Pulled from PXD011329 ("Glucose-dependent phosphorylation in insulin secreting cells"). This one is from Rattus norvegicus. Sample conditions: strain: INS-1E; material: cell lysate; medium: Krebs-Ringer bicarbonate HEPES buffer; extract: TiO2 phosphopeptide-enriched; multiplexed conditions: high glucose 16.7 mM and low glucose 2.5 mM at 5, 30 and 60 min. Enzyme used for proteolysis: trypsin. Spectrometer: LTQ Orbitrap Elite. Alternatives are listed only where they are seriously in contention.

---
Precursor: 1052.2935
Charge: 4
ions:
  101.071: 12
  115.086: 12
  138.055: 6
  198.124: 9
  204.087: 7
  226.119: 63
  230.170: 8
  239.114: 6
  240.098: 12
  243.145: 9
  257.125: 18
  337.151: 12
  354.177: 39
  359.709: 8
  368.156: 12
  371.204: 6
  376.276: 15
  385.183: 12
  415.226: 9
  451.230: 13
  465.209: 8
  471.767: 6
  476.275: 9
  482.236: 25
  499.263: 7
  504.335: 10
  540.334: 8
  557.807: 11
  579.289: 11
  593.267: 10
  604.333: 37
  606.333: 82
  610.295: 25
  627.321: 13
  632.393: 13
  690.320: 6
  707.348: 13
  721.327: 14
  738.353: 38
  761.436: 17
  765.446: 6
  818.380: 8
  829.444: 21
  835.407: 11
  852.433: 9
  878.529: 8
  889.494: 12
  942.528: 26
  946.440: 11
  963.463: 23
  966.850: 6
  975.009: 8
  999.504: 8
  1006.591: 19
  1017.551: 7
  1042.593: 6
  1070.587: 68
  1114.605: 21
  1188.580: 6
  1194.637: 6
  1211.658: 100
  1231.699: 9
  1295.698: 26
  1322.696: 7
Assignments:
immonium Q: 101.071
internal QP-CO: 198.124
internal QP: 226.119
whole tag: 230.170
internal QQ: 257.125
internal QPQ: 354.177
y(1): 376.276
internal QQQ: 385.183
internal QPQP: 451.230
b(2): 476.275
internal QPQQ: 482.236
y(2): 504.335
b(3)-CH4SO: 540.334
y(7)^2: 557.807
internal PQPQQ: 579.289
b(3): 604.333
y(8)^2: 606.333
internal PQQQQ: 610.295
y(3): 632.393
internal PQPQQQ: 707.348
internal PQQQQQ: 738.353
y(4): 761.436
b(5)-CH4SO: 765.446
b(5): 829.444
b(6)-CH4SO: 878.529
y(5): 889.494
b(6): 942.528
y(14)^2: 975.009
b(7)-CH4SO: 1006.591
y(6): 1017.551
a(7): 1042.593
b(7): 1070.587
y(7): 1114.605
y(8)-NH3: 1194.637
y(8): 1211.658
b(9)-CH4SO: 1231.699
b(9): 1295.698
y(9)-NH3: 1322.696
Candidates:
1) [+229.1629]-VM[+15.9949]QPQLQPQPQQQQQPQPQQQQQPPQQEQQK[+229.1629]	0.99
Modifications: a TMT 6/10/11-plex tag on the N-terminus, oxidation on M2 and a TMT 6/10/11-plex tag on K31
Formula: C173[13C]8H291N53[15N]2O58S
Theoretical neutral mass: 4205.1442 Da
Precursor error: +0.2 ppm
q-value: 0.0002
Protein: Exonuclease 3'-5' domain-containing protein 2 (Exd2, B2GUW4)
Location: 38-68
Observed mass: 4205.145 Da
Order taken from the database: V1-M2, P4-Q5, P8-Q9, P10-Q17, P18-Q23